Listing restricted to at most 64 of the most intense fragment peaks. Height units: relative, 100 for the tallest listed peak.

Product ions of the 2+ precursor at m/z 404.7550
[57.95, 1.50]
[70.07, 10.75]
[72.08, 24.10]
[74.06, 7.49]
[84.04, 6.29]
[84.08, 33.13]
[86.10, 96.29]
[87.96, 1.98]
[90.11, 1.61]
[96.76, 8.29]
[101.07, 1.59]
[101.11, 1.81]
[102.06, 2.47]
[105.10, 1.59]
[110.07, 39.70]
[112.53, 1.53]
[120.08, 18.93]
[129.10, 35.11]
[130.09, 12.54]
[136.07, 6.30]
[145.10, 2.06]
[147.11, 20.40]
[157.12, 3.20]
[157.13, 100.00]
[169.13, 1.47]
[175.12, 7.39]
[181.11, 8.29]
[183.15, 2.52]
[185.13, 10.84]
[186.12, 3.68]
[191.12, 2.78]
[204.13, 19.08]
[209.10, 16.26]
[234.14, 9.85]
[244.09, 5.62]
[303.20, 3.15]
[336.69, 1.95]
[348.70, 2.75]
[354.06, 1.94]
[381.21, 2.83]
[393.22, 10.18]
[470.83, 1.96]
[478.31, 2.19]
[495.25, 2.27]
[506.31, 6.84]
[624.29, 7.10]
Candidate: HALAIVGK
Confidence: confident
Modified residues: none; Theoretical neutral mass: 807.4967 Da; Explained intensity: 78%; Cleavages seen: 5 of 7; Residues whose order the peaks leave open: H1-A2, L3-A4
Annotation:
  72.08 V immonium
  84.08 K-NH3 immonium
  86.10 L/I immonium
  101.11 K immonium
  110.07 H immonium
  129.10 y1-H2O+
  130.09 y1-NH3+
  147.11 y1+
  157.13 int. AL-CO
  181.11 a2+
  185.13 int. AL
  186.12 y2-H2O+
  204.13 y2+
  209.10 b2+
  303.20 y3+
  393.22 b4+
  478.31 a5+
  506.31 b5+

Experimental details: Organism of origin: Trichoplax sp. H2. The sample: material: whole animals. Proteins were digested with trypsin. The fragmentation method was HCD, and the measurements were made on Q Exactive.